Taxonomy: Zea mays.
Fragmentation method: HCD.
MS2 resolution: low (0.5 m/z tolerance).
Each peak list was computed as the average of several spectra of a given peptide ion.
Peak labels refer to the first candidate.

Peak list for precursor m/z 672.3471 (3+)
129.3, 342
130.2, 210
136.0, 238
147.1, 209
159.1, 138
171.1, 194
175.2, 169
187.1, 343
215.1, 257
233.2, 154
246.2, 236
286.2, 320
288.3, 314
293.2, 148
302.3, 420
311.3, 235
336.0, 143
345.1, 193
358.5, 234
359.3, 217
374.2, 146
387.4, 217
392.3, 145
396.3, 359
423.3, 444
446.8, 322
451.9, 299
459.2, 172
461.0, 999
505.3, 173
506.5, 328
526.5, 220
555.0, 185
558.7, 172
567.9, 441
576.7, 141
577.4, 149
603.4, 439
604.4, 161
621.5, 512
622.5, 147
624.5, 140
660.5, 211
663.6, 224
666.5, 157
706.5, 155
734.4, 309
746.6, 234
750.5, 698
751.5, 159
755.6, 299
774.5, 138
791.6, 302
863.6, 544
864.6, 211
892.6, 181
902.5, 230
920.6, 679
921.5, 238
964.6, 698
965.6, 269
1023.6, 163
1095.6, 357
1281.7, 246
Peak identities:
147.1  y1+
246.2  y2+
506.5  y4+
621.5  y5+
750.5  y6+
863.6  y7+
964.6  y8+
1095.6  y9+
1281.7  y11+
286.2  b2+
423.3  b3+
734.4  b6+
791.6  b7+
396.3  b7++
920.6  b8+
461.0  b8++
526.5  b9++
755.6  b13++
603.4  b5-H2O+
774.5  b7-NH3+
902.5  b8-H2O+
451.9  b8-H2O++
567.9  b10-H2O++
624.5  b11-H2O++
746.6  b13-H2O++
706.5  a6+
311.3  b5++ or y5++
666.5  precursor-H2O+++
604.4  b5-H2O+ isotope
622.5  y5+ isotope
751.5  y6+ isotope
864.6  y7+ isotope
921.5  b8+ isotope
965.6  y8+ isotope
Sequence: ERHPTLGEMTLEDFLVK
Confidence in the match: secure, 99%
Modifications: none
Elemental formula: C89H143N23O28S
Intensity explained: 64%
Residues whose order the peaks leave open: E1-R2, P4-L6, F14-L15